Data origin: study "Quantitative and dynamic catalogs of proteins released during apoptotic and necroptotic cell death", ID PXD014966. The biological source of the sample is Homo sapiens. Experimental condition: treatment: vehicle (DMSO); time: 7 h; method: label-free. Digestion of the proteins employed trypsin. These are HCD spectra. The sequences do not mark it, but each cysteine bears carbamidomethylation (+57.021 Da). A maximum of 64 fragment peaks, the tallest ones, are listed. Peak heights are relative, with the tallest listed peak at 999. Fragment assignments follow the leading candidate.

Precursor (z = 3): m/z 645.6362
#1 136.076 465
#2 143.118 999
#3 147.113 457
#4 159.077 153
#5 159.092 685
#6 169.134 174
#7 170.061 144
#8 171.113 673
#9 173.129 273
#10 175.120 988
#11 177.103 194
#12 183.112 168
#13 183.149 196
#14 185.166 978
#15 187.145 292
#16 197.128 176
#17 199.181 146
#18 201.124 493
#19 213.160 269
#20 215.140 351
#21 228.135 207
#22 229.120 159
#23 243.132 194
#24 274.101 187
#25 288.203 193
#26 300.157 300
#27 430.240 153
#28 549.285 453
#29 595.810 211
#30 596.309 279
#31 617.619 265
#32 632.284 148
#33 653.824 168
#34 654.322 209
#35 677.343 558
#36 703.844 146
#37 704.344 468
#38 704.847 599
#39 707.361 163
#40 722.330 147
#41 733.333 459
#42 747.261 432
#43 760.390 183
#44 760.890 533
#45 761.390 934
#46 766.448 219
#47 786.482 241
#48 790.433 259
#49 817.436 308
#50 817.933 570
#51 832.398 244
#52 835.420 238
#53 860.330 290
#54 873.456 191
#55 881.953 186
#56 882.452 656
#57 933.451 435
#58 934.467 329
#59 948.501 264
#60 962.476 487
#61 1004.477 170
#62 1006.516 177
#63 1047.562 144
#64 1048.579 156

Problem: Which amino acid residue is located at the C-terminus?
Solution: Arginine [R].

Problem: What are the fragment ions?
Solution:
mz,ion
175.120,y1
677.343,y5
962.476,y8
549.285,y4
747.261,b7
790.433,y6
228.135,a3
288.203,y2

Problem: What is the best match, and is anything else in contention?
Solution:
- SPAESCDLLGDIQTCIR (confidence 99%)

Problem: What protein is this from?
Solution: Myb-binding protein 1A (MYBBP1A, Q9BQG0), residues 609 to 625.